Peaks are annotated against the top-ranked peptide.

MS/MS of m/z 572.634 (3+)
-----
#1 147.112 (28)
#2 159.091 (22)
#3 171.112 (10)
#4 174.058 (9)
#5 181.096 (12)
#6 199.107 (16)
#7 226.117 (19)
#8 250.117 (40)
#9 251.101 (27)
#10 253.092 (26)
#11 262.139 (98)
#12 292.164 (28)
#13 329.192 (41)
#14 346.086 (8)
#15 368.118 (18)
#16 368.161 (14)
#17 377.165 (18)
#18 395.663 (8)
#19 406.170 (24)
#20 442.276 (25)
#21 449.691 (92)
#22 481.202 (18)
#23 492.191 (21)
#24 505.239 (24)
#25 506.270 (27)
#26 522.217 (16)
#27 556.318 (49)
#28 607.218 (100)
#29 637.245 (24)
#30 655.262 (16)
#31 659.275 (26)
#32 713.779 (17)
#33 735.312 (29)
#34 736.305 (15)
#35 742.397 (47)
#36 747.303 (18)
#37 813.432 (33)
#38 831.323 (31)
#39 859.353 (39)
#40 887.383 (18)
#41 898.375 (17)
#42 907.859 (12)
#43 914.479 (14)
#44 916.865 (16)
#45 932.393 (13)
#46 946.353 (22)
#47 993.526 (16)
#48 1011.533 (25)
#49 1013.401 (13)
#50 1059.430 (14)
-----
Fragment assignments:
329.192	y3
442.276	y4
556.318	y5
742.397	y6
813.432	y7
914.479	y8
1011.533	y9
506.270	y9++
406.170	b3
505.239	b4
993.526	y9-H2O
250.117	a2
159.091	imm. W
Rank 1: NYQVVTPTAWNIGPR [very high]
Modifications: none; Molecular formula: C78H118N22O22; Calculated mass: 1714.8791 Da; Backbone bonds with an ion: 9 of 14; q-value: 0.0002; Protein match: Hydrogenase-2, large subunit (hybC, A0QUM7); Position in protein: 459-473; Precursor neutral mass: 1714.880 Da

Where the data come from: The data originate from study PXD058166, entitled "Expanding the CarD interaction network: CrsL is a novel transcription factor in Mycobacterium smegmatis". This one is from Mycolicibacterium smegmatis. Sample details: material: cells; genotype: wild type (untagged); time: stationary phase (24 h); medium: Middlebrook 7H9 with 0.2% glycerol and 0.05% Tween 80; extract: anti-FLAG immunoprecipitation eluate. The proteins had been digested by trypsin. The measurements used Orbitrap Fusion Lumos as the mass spectrometer and HCD for fragmentation.